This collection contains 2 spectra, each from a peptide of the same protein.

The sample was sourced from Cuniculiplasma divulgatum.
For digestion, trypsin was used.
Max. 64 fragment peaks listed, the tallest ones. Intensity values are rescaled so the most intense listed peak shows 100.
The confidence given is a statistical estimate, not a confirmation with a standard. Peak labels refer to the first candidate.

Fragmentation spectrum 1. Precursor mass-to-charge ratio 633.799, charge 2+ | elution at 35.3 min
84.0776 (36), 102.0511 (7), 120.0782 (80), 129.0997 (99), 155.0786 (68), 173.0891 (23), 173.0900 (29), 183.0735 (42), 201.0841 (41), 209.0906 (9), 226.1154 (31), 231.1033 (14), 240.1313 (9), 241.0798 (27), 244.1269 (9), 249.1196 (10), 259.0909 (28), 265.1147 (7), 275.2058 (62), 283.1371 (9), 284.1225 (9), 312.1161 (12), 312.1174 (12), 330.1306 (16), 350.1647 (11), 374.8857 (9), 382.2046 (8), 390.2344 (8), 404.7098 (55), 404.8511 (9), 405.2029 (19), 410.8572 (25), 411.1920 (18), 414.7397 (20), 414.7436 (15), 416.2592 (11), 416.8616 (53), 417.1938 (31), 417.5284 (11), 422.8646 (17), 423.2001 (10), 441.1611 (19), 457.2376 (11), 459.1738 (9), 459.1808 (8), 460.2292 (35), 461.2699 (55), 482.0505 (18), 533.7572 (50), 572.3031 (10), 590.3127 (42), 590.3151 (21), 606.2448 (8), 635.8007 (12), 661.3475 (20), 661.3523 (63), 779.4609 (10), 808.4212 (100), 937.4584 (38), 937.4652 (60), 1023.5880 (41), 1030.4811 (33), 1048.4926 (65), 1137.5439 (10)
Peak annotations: 275.2058 [y2 +KK]; 390.2344 [y3 +D]; 461.2699 [y4 +A]; 590.3151 [y5 +E]; 661.3523 [y6 +A]; 808.4212 [y7 +F]; 404.7098 [y7^2]; 937.4652 [y8 +E]; 533.7572 [y9^2 +E]; 1137.5439 [y10 +A]; 201.0841 [b2 +EA]; 330.1306 [b3 +E]; 459.1738 [b4 +E]; 606.2448 [b5 +F]; 572.3031 [y5-H2O]; 460.2292 [y8-H2O^2]; 1048.4926 [y9-H2O]; 183.0735 [b2-H2O]; 312.1174 [b3-H2O]; 441.1611 [b4-H2O]; 173.0900 [a2]; 241.0798 [int. EE-H2O]; 259.0909 [int. EE]; 120.0782 [imm F]
Putative peptide: EAEEFAEADKK
Probability correct: 0.99
Close rivals: none in contention

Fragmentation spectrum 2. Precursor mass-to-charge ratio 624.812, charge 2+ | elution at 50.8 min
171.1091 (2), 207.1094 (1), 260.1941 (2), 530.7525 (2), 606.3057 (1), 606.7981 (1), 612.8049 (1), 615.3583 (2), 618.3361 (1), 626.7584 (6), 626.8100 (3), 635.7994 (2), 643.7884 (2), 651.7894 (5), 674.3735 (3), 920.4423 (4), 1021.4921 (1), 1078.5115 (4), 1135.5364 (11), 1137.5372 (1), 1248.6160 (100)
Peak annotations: 260.1941 [y2 +IK]; 674.3735 [y6]; 920.4423 [y8 +DM]; 1021.4921 [y9 +T]; 1078.5115 [y10 +G]; 1135.5364 [y11 +G]; 530.7525 [y10-H2O^2]; 1248.6160 [prec]
Putative peptide: LGGTDMDDAIIK
Probability correct: 0.99
Close rivals: none in contention

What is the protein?
Chaperone protein DnaK (dnaK, A0A1N5UXW8).

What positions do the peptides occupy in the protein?
LGGTDMDDAIIK (203-214), EAEEFAEADKK (494-504).

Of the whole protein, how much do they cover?
Coverage by residue: 23 of 612 (4%).